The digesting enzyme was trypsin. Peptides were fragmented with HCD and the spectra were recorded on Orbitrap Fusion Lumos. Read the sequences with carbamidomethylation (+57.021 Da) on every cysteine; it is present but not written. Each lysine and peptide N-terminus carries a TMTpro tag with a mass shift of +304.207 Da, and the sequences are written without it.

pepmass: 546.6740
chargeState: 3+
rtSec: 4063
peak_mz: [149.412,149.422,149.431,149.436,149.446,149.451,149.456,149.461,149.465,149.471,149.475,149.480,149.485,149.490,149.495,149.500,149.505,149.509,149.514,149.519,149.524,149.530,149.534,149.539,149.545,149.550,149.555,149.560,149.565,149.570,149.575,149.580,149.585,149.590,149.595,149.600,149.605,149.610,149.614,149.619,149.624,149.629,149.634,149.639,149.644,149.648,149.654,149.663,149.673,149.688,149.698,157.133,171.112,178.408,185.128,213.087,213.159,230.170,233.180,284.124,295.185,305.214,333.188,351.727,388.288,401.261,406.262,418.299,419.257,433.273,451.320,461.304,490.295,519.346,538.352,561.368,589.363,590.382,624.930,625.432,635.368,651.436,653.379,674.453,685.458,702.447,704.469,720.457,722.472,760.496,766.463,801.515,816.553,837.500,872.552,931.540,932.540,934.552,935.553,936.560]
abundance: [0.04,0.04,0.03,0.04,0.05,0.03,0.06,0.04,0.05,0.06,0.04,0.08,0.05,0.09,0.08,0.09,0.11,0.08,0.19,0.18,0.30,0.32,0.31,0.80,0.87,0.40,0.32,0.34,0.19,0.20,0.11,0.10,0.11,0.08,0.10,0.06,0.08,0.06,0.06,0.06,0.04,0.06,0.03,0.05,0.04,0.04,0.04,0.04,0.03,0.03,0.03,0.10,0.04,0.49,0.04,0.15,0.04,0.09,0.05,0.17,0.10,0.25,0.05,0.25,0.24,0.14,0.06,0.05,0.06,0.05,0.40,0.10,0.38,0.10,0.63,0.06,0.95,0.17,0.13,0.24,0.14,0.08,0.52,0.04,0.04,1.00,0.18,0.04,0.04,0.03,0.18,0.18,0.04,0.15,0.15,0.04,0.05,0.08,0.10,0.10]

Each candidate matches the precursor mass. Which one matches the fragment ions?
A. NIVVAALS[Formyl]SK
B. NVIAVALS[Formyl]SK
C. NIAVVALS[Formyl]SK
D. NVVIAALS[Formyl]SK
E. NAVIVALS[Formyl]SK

E
The number of matched b and y ions is 8 for A, 10 for B, 10 for C, 8 for D and 12 for E.

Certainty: high, 90%
Fragment annotation: 451.320 -> y(1); 538.352 -> y(2); 653.379 -> y(3); 766.463 -> y(4); 837.500 -> y(5); 936.560 -> y(6); 419.257 -> b(1); 490.295 -> b(2); 589.363 -> b(3); 702.447 -> b(4); 801.515 -> b(5); 872.552 -> b(6); 635.368 -> y(3)-H2O; 561.368 -> a(3); 674.453 -> a(4); 305.214 -> whole tag